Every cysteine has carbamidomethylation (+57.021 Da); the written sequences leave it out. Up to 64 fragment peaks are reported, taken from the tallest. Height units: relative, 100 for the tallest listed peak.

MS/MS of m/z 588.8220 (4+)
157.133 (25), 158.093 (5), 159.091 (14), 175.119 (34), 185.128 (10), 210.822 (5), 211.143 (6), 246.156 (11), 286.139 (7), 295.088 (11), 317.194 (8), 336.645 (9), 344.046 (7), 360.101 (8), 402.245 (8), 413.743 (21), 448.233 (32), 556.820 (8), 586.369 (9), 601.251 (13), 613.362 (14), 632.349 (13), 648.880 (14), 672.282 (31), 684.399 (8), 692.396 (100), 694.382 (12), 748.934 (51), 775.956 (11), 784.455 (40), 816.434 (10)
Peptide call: AADEDVAIALSALRPIVNWTAR, probability 90%
Elemental formula: C104H170N30O32; Precursor mass error: -0.4 ppm; Intensity explained: 70%; Measured neutral mass: 2351.259 Da; Order not fixed by the main ion series: A1-V6, R14-T20
Peak annotations: AI-CO internal 157.133; y1-NH3 158.093; imm. W 159.091; y1 175.119; AI internal 185.128; PI internal 211.143; y2 246.156; DVA internal 286.139; DED internal 360.101; y9 2+ 556.820; b6 601.251; y10 2+ 613.362; y11 2+ 648.880; b7 672.282; y12 2+ 692.396; y13 2+ 748.934; y14 2+ 784.455

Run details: Species in the dataset: Alteromonas macleodii and Ruegeria pomeroyi DSS-3. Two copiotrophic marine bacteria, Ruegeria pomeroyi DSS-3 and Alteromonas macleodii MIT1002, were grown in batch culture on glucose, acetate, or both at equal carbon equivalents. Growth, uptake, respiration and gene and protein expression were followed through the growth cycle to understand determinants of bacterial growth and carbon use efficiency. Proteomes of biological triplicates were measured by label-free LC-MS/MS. Experimental condition: strain: DSS-3; material: cells; medium: acetate. Digested with trypsin. MS/MS acquired on Orbitrap Fusion.